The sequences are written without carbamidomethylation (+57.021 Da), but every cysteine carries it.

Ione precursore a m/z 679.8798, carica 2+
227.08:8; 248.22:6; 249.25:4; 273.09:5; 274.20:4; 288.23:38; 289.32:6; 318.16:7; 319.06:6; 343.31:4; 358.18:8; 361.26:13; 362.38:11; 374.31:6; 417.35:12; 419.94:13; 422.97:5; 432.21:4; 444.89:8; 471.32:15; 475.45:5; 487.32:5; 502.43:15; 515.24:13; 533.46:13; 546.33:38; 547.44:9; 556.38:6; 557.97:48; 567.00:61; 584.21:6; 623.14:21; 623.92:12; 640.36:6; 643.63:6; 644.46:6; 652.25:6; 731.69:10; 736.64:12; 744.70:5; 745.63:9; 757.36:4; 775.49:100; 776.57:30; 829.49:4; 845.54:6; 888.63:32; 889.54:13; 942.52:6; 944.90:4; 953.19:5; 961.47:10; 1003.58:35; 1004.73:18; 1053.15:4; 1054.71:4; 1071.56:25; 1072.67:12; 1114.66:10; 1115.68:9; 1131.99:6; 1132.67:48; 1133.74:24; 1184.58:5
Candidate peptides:
1. LIEDITKEQ[+0.9840]LR, 99%
Mods: deamidation on Q9
Molecular formula: C59H103N15O21
Mass error: -0.2 ppm
Explained intensity: 68%
Bond coverage: 8 of 10
Protein's organism: Bacillus subtilis
Order taken from the database: T6-K7
Interpreted peaks: [(227.08, "b2"), (288.23, "y2"), (417.35, "y3"), (444.89, "y7++"), (471.32, "b4"), (502.43, "y8++"), (546.33, "y4"), (547.44, "y4 iso1"), (556.38, "a5"), (557.97, "y9-H2O++"), (567.00, "y9++"), (775.49, "y6"), (776.57, "y6 iso1"), (888.63, "y7"), (889.54, "y7 iso1"), (942.52, "b8"), (1003.58, "y8"), (1004.73, "y8 iso1"), (1054.71, "b9-NH3"), (1071.56, "b9"), (1072.67, "b9 iso1"), (1114.66, "y9-H2O"), (1132.67, "y9"), (1133.74, "y9 iso1"), (1184.58, "b10")]

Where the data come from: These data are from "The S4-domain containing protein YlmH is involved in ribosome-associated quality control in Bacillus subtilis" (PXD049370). Derived from Bacillus subtilis subsp. subtilis str. 168. Experimental condition: strain: 168; material: cells; medium: LB; extract: anti-FLAG affinity pull-down, in-gel tryptic digest. Proteolysis was carried out with trypsin. The instrument used was Q Exactive Plus. MS2 resolution: low (0.5 m/z tolerance).